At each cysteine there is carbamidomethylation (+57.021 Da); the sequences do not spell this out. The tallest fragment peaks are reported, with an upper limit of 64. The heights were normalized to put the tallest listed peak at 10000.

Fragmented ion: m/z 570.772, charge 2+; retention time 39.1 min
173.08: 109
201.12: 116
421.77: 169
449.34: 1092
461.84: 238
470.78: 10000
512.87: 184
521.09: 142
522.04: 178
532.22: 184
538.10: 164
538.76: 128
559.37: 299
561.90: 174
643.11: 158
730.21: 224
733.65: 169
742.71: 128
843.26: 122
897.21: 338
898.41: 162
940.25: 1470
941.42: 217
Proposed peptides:
1) SLPLSS[Phospho]PTMK, probability 65%
2) SLPLSSPT[Phospho]MK, probability 20%
From protein: Ankyrin repeat and KH domain containing 1 (Ankhd1, E9PUR0); Protein positions: 1664-1673
Marked peaks, taking the likeliest candidate: y8^2 470.78, y8 940.25, y8-H2O^2 461.84, y6 730.21, y8 M+1 941.42, a2 173.08

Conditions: The sample material stems from Mus musculus. Tissue protein extracts separated by SDS-PAGE (65 µg), gel slices digested in-gel with trypsin; phosphopeptides enriched by SCX fractionation and IMAC; LC-MS/MS on LTQ-Velos-Orbitrap. Experimental condition: run type: fraction series; material: testis; extract: phosphopeptides, SCX-IMAC enrichment; fraction: 4. The protease used was trypsin. Fragmentation by CID. The fragment scans are low resolution (about ±0.5 m/z).